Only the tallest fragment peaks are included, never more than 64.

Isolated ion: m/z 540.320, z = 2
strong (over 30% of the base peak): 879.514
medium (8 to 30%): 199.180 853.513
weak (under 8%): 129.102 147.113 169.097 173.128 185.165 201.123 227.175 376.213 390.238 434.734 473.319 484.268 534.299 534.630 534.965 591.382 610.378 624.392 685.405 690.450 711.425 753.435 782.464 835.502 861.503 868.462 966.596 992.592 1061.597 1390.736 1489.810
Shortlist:
* SLPATHIRGK	near certain
Mods: none; Molecular formula: C47H82N16O13; Explained intensity: 61%; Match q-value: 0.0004
Labelled peaks: y1-H2O = 129.102, y1 = 147.113, int. PA = 169.097, a2 = 173.128, b2 = 201.123, y4 = 473.319, y5 = 610.378, y6 = 711.425, y7 = 782.464, y8-H2O = 861.503, y8 = 879.514, y9 = 992.592

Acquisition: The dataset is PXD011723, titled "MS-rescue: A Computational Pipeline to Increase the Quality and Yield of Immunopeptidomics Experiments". Origin (species): Homo sapiens. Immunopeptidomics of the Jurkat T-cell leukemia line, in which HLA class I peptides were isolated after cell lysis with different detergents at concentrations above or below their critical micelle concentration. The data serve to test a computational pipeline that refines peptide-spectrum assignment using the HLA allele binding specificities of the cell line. No digest: the peptides were measured without adding a protease. MS used: Orbitrap Fusion Lumos.